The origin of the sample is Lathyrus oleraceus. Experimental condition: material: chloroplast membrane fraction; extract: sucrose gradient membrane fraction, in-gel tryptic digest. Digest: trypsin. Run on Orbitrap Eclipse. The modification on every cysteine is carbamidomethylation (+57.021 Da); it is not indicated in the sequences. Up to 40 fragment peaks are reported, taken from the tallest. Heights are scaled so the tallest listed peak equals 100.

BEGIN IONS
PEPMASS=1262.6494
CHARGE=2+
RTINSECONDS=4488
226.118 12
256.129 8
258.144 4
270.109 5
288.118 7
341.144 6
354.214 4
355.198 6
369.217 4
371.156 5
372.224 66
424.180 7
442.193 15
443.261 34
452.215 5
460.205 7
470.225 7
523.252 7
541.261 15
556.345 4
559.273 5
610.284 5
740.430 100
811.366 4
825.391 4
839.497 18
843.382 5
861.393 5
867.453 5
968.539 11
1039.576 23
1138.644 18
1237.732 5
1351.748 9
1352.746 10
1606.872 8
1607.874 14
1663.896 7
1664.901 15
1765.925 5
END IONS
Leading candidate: ADTATVSNTGPSANVVAEVPSIAPQK (confident)
Modified residues: none | Chemical formula: C107H178N30O40 | Precursor mass error: +1.0 ppm | Intensity explained: 85% | Bond coverage: 14 of 25 | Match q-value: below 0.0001 | Residues whose order the peaks leave open: A1-T3, A4-T5, S7-T9, P11-A13, N14-V15, P20-S21, P24-K26
Fragment ions:
m/z 372.224: y3
m/z 443.261: y4
m/z 556.345: y5
m/z 740.430: y7
m/z 839.497: y8
m/z 968.539: y9
m/z 1039.576: y10
m/z 1138.644: y11
m/z 1351.748: y13
m/z 1606.872: y16
m/z 1663.896: y17
m/z 288.118: b3
m/z 460.205: b5
m/z 559.273: b6
m/z 861.393: b9
m/z 258.144: y2-NH3
m/z 354.214: y3-H2O
m/z 355.198: y3-NH3
m/z 270.109: b3-H2O
m/z 341.144: b4-H2O
m/z 442.193: b5-H2O
m/z 541.261: b6-H2O
m/z 843.382: b9-H2O
m/z 226.118: int(PQ)
m/z 256.129: int(TGP)
m/z 1352.746: y13 isotope
m/z 1607.874: y16 isotope